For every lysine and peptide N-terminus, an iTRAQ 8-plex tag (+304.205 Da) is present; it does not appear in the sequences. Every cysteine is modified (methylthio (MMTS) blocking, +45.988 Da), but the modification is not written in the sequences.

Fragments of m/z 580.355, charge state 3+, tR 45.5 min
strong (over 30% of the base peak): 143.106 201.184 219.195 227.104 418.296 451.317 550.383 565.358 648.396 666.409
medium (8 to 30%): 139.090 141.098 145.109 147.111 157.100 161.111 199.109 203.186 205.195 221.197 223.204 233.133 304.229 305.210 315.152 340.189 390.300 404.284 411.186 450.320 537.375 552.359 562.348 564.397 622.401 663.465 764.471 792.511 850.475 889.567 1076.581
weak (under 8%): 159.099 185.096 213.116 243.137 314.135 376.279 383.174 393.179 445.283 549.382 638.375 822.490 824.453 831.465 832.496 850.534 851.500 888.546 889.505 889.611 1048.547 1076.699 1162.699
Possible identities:
  LFTPSPEIVK 99%
Elemental formula: C68[13C]14H135N17[15N]2O21; Calculated monoisotopic mass: 1738.0490 Da; Protein match: Polyribonucleotide nucleotidyltransferase 1, mitochondrial (PNPT1, Q8TCS8)
What each peak is: 227.104 (internal PE) | 305.210 (intact tag) | 314.135 (internal SPE) | 390.300 (a1) | 411.186 (internal PSPE) | 418.296 (b1) | 445.283 (y5^2) | 451.317 (y1) | 537.375 (a2) | 550.383 (y2) | 565.358 (b2) | 648.396 (b3-H2O) | 663.465 (y3) | 666.409 (b3) | 792.511 (y4) | 832.496 (b5-H2O) | 889.567 (y5) | 1076.581 (b7)

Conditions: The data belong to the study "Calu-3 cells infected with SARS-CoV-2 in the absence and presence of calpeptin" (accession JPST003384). Organism(s): Homo sapiens. Experimental condition: strain: Calu-3; material: cells. Proteolysis: trypsin. MS/MS acquired on TripleTOF 5600.